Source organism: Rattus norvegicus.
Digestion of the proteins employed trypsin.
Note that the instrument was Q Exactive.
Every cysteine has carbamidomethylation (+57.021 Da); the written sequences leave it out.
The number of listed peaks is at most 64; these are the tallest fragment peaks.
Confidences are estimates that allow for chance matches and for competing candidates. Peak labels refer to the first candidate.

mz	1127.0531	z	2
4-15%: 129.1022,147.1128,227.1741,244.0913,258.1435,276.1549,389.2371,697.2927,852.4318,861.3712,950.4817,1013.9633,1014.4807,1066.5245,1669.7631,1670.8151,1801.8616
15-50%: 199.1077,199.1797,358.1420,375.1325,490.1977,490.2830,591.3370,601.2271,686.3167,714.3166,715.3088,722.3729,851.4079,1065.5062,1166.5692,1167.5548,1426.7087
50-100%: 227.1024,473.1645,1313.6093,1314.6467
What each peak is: 129.1022 y1-18, 147.1128 y1, 199.1797 a2, 227.1741 b2, 258.1435 y2-18, 276.1549 y2, 358.1420 internal-PEM, 375.1325 internal-MDQ, 389.2371 y3, 473.1645 internal-PEMD, 490.2830 y4, 591.3370 y5, 601.2271 internal-PEMDQ, 722.3729 y6, 851.4079 y7, 950.4817 y8, 1013.9633 y17^2, 1065.5062 y9, 1166.5692 y10, 1313.6093 y11, 1426.7087 y12, 1669.7631 y14
Peptide call: LIPEMDQIFTDVEMTTLEK (prob. 99%)
PTMs: none | Formula: C99H161N21O34S2 | Monoisotopic mass: 2252.0956 Da | Error: -1.8 ppm | Explained intensity: 58% | Source protein: Hypoxia up-regulated protein 1 (Hyou1, Q63617) | Position in protein: 841-859